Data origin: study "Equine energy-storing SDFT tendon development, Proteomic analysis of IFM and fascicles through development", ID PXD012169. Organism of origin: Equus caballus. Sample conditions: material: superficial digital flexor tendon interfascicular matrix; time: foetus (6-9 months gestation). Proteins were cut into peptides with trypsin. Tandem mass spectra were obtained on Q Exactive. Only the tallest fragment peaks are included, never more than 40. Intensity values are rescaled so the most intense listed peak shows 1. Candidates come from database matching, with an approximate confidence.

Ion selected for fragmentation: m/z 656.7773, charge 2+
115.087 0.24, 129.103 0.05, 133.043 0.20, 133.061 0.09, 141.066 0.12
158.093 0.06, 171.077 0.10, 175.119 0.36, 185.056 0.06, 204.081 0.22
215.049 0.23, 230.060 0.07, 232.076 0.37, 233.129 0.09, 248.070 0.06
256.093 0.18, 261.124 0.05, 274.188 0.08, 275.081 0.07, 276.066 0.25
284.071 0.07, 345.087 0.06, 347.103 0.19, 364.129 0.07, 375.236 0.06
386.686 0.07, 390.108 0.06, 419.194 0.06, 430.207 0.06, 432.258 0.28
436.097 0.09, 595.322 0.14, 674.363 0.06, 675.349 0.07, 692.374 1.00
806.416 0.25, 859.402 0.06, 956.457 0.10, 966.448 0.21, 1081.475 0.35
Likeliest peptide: AC(cam)DC(cam)NPYGTVR
Probability correct: 99%
Chemical formula: C52H81N17O19S2
Error: +4.9 ppm
Explained intensity: 74%
Bonds covered: 9 of 10
Protein: Laminin subunit gamma-1 (LAMC1, F7CV04)
Neutral mass: 1311.540 Da
What each peak is: {"133.04": "imm. C(cam)", "158.09": "y(1)-NH3", "175.12": "y(1)", "204.08": "a(2)", "232.08": "b(2)", "233.13": "int PY-CO", "248.07": "int C(cam)D-CO", "261.12": "int PY", "274.19": "y(2)", "275.08": "int C(cam)N", "276.07": "int C(cam)D", "347.10": "b(3)", "375.24": "y(3)", "390.11": "int DC(cam)N", "419.19": "int PYGT", "432.26": "y(4)", "436.10": "int C(cam)DC(cam)", "595.32": "y(5)", "674.36": "y(6)-H2O", "675.35": "y(6)-NH3", "692.37": "y(6)", "806.42": "y(7)", "966.45": "y(8)", "1081.48": "y(9)"}